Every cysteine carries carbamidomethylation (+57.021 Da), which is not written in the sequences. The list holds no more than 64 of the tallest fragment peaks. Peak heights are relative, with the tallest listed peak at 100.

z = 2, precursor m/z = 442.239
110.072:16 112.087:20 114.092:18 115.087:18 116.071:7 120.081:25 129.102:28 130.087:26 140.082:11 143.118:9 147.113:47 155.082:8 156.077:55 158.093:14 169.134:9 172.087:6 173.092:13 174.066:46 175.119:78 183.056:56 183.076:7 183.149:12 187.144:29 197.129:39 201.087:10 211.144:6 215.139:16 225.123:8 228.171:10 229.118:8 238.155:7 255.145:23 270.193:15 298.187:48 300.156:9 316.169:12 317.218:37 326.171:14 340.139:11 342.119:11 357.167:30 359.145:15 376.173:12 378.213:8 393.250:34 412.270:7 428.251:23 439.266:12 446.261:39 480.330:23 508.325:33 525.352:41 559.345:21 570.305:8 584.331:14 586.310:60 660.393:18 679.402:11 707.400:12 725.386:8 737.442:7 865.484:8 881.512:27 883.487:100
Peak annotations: 156.077 y1 | 255.145 y2 | 439.266 y4 | 570.305 y5 | 201.087 b2 | 183.076 b2-H2O | 173.092 a2 | 110.072 imm(H)
Candidates:
  EAIMAIVH, probability 75%
Measured neutral mass: 882.463 Da

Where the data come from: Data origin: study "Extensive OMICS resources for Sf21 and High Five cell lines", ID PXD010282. Species in the dataset: Spodoptera frugiperda and Trichoplusia ni. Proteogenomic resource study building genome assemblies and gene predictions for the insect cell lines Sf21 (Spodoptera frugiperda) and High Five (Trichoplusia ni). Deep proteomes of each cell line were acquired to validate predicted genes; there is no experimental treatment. The digest was prepared with trypsin. Multiply charged fragments may be listed at their singly charged m/z, since the data were charge-deconvoluted.